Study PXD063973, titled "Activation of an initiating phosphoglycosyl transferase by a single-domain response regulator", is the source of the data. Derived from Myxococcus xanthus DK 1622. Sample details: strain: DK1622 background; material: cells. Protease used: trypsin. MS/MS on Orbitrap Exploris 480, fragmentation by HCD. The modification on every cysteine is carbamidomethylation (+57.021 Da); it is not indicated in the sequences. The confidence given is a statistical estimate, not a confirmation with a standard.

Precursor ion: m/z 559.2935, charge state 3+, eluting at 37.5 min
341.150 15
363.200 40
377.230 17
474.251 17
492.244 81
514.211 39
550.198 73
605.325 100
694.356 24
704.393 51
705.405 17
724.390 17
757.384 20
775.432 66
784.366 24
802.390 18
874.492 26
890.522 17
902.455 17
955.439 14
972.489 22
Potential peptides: {"AGSPDQVFVAVLESTR": 0.90}
Modified residues: none
Precursor mass error: +0.6 ppm
Intensity explained: 59%
Bonds covered: 6 of 15
Source protein: diguanylate cyclase (MXAN_3705, Q1D632)
Protein positions: 376-391
Measured neutral mass: 1674.859 Da
Order not fixed by the main ion series: A1-F8, S14-R16
Peak assignments: 363.200 (y3), 492.244 (y4), 605.325 (y5), 704.393 (y6), 775.432 (y7), 874.492 (y8), 972.489 (b10), 784.366 (b8-H2O), 955.439 (b10-NH3)